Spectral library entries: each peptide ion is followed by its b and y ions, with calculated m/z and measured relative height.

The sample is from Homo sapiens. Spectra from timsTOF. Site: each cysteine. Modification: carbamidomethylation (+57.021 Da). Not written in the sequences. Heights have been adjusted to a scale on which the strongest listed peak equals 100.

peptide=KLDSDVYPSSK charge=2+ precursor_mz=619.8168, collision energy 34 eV
418.230, 100.0 y(4)
581.293, 57.2 y(5)
680.361, 72.5 y(6)
795.388, 44.2 y(7)
821.404, 56.5 b(7)
997.447, 44.2 y(9)
1092.521, 48.6 b(10)
1110.531, 98.5 y(10)

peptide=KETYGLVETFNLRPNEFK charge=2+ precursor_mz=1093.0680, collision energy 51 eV
359.193, 76.9 b(3)
522.256, 87.4 b(4)
579.277, 38.9 b(5)
634.320, 79.0 y(5)
692.361, 69.5 b(6)
790.421, 22.1 y(6)
791.430, 40.0 b(7)
1017.548, 71.6 y(8)
1265.664, 73.7 y(10)
1395.715, 100.0 b(12)

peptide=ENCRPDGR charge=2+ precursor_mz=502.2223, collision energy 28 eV
232.140, 100.0 y(2)
347.167, 97.0 y(3)
404.123, 37.0 b(3)
444.220, 88.0 y(4)
560.225, 99.0 b(4)
772.304, 92.0 b(6)
829.326, 30.0 b(7)

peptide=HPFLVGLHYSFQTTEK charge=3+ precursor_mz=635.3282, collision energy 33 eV
276.155, 61.2 y(2)
478.251, 87.1 y(4)
532.787, 89.6 b(9)^2
570.770, 42.2 y(9)^2
606.309, 50.9 y(5)
649.838, 70.7 b(11)^2
753.378, 83.6 y(6)
764.445, 55.2 b(7)
840.410, 100.0 y(7)
883.959, 75.0 y(15)^2
1003.473, 65.5 y(8)
1064.568, 28.4 b(9)
1140.532, 26.7 y(9)
1253.616, 19.8 y(10)

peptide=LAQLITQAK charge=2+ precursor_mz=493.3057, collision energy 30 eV
218.150, 33.6 y(2)
313.187, 45.4 b(3)
346.208, 21.0 y(3)
426.271, 27.7 b(4)
447.256, 88.2 y(4)
560.340, 31.4 y(5)
673.424, 100.0 y(6)
801.483, 52.8 y(7)
839.499, 15.1 b(8)
872.520, 50.2 y(8)

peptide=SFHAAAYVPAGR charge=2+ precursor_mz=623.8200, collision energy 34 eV
372.167, 67.0 b(3)
400.230, 87.7 y(4)
443.204, 29.2 b(4)
499.299, 18.9 y(5)
514.241, 41.5 b(5)
585.278, 100.0 b(6)
662.362, 60.4 y(6)
804.436, 21.7 y(8)
875.473, 97.2 y(9)
1012.532, 62.3 y(10)

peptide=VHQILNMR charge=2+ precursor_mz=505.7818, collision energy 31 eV
237.135, 23.8 b(2)
420.202, 28.1 y(3)
533.286, 25.6 y(4)
646.370, 49.5 y(5)
774.429, 100.0 y(6)
911.488, 12.1 y(7)

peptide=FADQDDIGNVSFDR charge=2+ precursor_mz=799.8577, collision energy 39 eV
219.113, 56.4 b(2)
290.146, 15.2 y(2)
334.140, 32.7 b(3)
437.214, 37.5 y(3)
524.246, 50.2 y(4)
577.225, 48.8 b(5)
623.315, 43.6 y(5)
692.252, 49.3 b(6)
737.358, 50.7 y(6)
794.379, 100.0 y(7)
805.336, 20.8 b(7)
907.463, 13.3 y(8)
976.401, 28.0 b(9)
1022.490, 40.3 y(9)
1075.469, 29.4 b(10)
1137.517, 59.2 y(10)
1162.501, 48.3 b(11)
1265.576, 29.4 y(11)
1380.603, 28.4 y(12)

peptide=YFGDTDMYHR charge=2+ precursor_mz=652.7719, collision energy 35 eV
311.139, 40.4 b(2)
312.178, 51.5 y(2)
368.160, 33.8 b(3)
475.241, 37.5 y(3)
483.187, 66.2 b(4)
606.282, 57.4 y(4)
699.262, 55.9 b(6)
721.309, 80.9 y(5)
822.356, 100.0 y(6)
937.383, 55.9 y(7)
994.405, 33.8 y(8)
1141.473, 29.4 y(9)

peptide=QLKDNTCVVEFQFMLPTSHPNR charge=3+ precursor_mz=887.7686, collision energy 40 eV
386.215, 37.0 y(3)
404.707, 100.0 y(7)^2
523.274, 24.0 y(4)
526.769, 62.4 y(9)^2
594.290, 40.3 b(10)^2
610.306, 44.8 y(5)
711.353, 43.5 y(6)
805.388, 44.2 b(13)^2
808.406, 77.9 y(7)
921.490, 50.0 y(8)
959.461, 39.0 b(8)
1052.531, 33.8 y(9)
1058.530, 15.6 b(9)
1146.530, 90.9 y(19)^2
1187.573, 18.2 b(10)
1199.599, 5.8 y(10)

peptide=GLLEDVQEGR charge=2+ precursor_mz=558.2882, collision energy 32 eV
361.183, 56.4 y(3)
489.242, 18.1 y(4)
588.310, 65.1 y(5)
703.337, 100.0 y(6)
832.380, 67.1 y(7)
945.464, 49.7 y(8)

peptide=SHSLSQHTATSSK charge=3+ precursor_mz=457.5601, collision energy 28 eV
225.098, 55.5 b(2)
321.177, 89.0 y(3)
366.188, 72.9 y(7)^2
389.186, 57.4 b(7)^2
422.225, 63.2 y(4)
425.214, 43.2 b(4)
439.709, 75.5 b(8)^2
493.262, 49.7 y(5)
512.246, 45.8 b(5)
530.275, 100.0 y(10)^2
569.268, 60.6 b(11)^2
573.791, 88.4 y(11)^2
594.309, 41.3 y(6)
640.305, 31.6 b(6)
642.321, 51.6 y(12)^2
731.368, 36.1 y(7)
777.364, 18.7 b(7)
859.427, 36.1 y(8)
878.411, 21.3 b(8)

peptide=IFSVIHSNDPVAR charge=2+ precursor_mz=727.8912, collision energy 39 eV
348.192, 20.3 b(3)
442.277, 100.0 y(4)
447.260, 30.2 b(4)
557.304, 11.5 y(5)
671.347, 30.2 y(6)
697.403, 31.3 b(6)
758.379, 39.6 y(7)
784.435, 9.9 b(7)
895.438, 61.5 y(8)
1008.522, 28.0 y(9)
1013.505, 20.3 b(9)
1107.591, 51.1 y(10)
1110.558, 26.9 b(10)
1194.623, 17.0 y(11)
1280.663, 30.8 b(12)

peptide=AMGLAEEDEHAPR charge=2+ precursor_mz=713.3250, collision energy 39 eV
203.085, 45.3 b(2)
260.106, 64.2 b(3)
272.172, 61.0 y(2)
343.209, 50.5 y(3)
480.268, 37.9 y(4)
573.270, 44.2 b(6)
609.310, 80.0 y(5)
724.337, 100.0 y(6)
853.380, 46.3 y(7)
982.422, 25.3 y(8)
1053.460, 36.8 y(9)
1223.565, 52.6 y(11)